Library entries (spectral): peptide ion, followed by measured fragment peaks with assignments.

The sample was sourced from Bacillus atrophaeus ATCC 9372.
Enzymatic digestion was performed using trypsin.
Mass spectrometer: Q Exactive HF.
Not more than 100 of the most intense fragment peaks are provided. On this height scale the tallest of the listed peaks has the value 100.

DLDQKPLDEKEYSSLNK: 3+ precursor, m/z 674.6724
144.095	3	?
147.113	12	y1
156.102	4	?
183.113	6	?
183.150	4	?
201.123	100	a2
226.118	12	?
229.118	32	b2
239.149	7	?
240.133	23	?
244.093	19	internal DQ
244.128	10	y2-NH3
257.160	4	internal QK
261.156	23	y2
289.307	3	?
302.017	3	?
326.170	7	internal PLD
337.149	4	?
344.144	13	b3
355.161	7	?
361.172	9	?
369.173	4	?
372.183	4	?
385.168	4	?
418.200	4	?
430.193	14	?
455.210	6	internal PLDE
461.269	5	y4
472.206	12	b4
476.243	3	y8-NH3++
484.755	12	y8++
540.273	16	y9-H2O++
548.305	22	y5
549.276	17	y9++
550.270	4	?
555.295	4	?
565.294	3	?
582.317	5	?
583.305	9	internal PLDEK
585.304	4	?
600.294	5	b5
606.785	5	y10++
615.302	3	?
636.316	4	?
636.659	5	?
637.006	4	?
642.304	4	?
643.327	3	?
656.321	4	b11++
663.327	5	y11++
664.329	7	?
669.000	5	precursor-NH3+++
694.341	5	y6-NH3
697.351	8	b6
702.859	6	y12-H2O++
703.350	6	y12-NH3++
711.367	30	y6
711.858	32	y12++
712.358	37	y12++ 13C
775.906	12	y13++
810.436	4	b7
822.405	7	y7-H2O
830.938	4	y14-H2O++
831.425	13	y14-NH3++
839.924	5	y14++
840.411	40	y7
888.430	3	y15-H2O++
897.447	17	y15++
925.467	17	b8
954.491	4	?
955.470	6	?
968.501	5	y8
1054.498	7	b9
1059.527	7	?
1097.545	7	y9
1212.579	6	y10
1277.581	6	?
1422.696	16	y12
1891.817	3	?
Confidence: 99%

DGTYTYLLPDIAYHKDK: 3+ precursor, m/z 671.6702
147.112	12	y1
171.113	24	?
175.118	26	?
199.108	8	?
199.181	13	?
213.086	8	?
227.666	7	?
228.097	23	?
237.123	24	?
246.106	10	a3
249.159	21	?
256.091	14	b3-H2O
260.199	7	?
262.140	8	y2
265.117	38	?
274.102	20	b3
274.186	74	?
277.154	19	?
303.460	9	?
360.194	14	?
378.201	34	internal TYL
437.743	9	y7++
472.284	9	?
527.293	15	y4
534.774	7	y9-H2O++
543.322	9	?
543.782	50	y9++
566.280	7	?
574.298	9	?
600.824	10	?
605.295	11	?
606.259	12	?
632.602	8	?
638.269	15	?
638.611	19	?
657.606	10	?
690.360	15	y5
704.359	13	?
758.410	18	?
761.386	11	y6
796.339	10	b7-H2O
825.424	13	?
833.399	15	?
870.846	13	?
874.472	20	y7
893.391	9	?
899.379	12	?
908.383	37	?
909.398	22	?
989.503	16	y8
1086.553	100	y9
1118.540	16	?
1199.634	9	y10
1200.617	10	?
1952.922	9	?
Confidence: 99%

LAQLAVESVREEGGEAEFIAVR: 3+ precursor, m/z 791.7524
171.113	4	internal AV
175.119	16	y1
179.434	4	?
185.128	16	b2
185.442	4	?
200.102	8	internal AQ
214.154	6	internal QL-CO
228.165	4	?
229.117	4	internal VE
240.134	11	?
242.149	13	internal QL
246.181	16	?
285.193	6	a3
313.187	37	b3
322.440	4	?
342.178	4	?
344.172	4	?
345.225	4	y3
384.225	8	internal AQLA
419.235	5	?
426.268	7	b4
519.275	13	?
564.616	7	?
571.342	15	?
605.381	6	y5
632.358	10	?
668.325	5	?
696.856	11	?
724.374	12	?
728.359	5	?
732.359	7	?
747.359	6	?
766.866	6	?
781.404	8	y14++
782.402	8	?
786.738	13	?
787.390	9	?
789.442	9	?
796.389	6	?
796.884	11	?
797.380	14	?
805.453	10	y7
824.911	21	y15++
825.409	23	y15++ 13C
831.903	6	?
845.480	26	?
845.922	9	?
846.469	23	?
846.915	9	?
872.414	6	?
872.935	8	?
881.440	12	?
881.938	25	?
882.441	31	?
889.438	37	y16++
901.433	6	?
938.975	62	y17++
956.511	8	?
957.501	11	?
958.517	6	?
965.473	7	y18-H2O++
966.999	9	?
967.497	13	?
973.513	13	y9-H2O
974.492	100	y18++
984.517	10	?
1002.508	8	?
1020.474	6	?
1029.529	6	?
1031.029	50	y19++
1038.042	11	?
1038.531	15	?
1086.551	12	y20-NH3++
1087.590	7	?
1095.062	11	y20++
1095.554	19	y20++ 13C
1130.584	12	y21++
1306.596	7	?
Confidence: 99%